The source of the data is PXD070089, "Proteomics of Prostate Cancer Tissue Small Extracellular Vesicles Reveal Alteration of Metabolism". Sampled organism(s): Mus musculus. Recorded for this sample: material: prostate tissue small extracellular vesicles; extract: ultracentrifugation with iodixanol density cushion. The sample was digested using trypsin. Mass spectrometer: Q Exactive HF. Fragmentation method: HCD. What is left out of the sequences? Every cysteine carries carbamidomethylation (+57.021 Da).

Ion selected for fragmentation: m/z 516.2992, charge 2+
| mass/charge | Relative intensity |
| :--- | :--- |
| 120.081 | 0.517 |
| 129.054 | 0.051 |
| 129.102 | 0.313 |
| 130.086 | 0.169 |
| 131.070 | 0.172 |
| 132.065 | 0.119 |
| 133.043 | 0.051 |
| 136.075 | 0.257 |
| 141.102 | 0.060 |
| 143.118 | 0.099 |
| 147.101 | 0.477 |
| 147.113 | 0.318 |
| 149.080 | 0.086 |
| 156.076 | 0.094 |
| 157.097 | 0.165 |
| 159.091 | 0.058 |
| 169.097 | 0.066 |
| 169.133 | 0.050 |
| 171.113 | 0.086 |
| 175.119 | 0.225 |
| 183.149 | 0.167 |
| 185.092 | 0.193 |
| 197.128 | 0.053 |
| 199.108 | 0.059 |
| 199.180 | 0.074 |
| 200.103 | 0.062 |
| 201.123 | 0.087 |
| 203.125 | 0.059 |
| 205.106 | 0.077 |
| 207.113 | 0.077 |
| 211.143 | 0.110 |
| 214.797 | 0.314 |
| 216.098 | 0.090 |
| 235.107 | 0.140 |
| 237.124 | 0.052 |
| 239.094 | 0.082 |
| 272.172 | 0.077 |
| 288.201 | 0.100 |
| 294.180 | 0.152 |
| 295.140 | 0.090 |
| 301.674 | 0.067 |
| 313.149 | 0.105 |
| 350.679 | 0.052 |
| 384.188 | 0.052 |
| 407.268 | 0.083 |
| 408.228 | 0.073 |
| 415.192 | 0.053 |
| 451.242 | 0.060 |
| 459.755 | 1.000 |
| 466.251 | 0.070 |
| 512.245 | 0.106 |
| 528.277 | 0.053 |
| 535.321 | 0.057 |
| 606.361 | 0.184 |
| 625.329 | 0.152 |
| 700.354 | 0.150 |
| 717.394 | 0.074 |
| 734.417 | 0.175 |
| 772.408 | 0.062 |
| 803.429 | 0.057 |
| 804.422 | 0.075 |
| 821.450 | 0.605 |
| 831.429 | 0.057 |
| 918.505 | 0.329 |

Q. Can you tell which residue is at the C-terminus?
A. Lysine, symbol K.

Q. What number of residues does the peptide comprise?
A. It has 9 residues.

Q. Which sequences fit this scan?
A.
1. IPSQAQLFK (confident)

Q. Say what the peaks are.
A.
ion	m/z
y8++	459.755
y7	821.450
imm. F	120.081
y8	918.505
y1	147.113
y1-H2O	129.102
int(PS)	185.092
y5	606.361
y6	734.417
y1-NH3	130.086
a2	183.149
int(PS-CO)	157.097
y2	294.180
b6	625.329
b2	211.143
int(PSQAQ)	512.245
int(PSQ)	313.149
int(PSQ-H2O)	295.140
int(SQ)	216.098
y3	407.268
y7-NH3	804.422
y6-NH3	717.394
b4-H2O	408.228
int(QA)	200.103
y8-NH3++	451.242
y7-H2O	803.429
y4	535.321
int(SQAQ)	415.192
int(PSQA)	384.188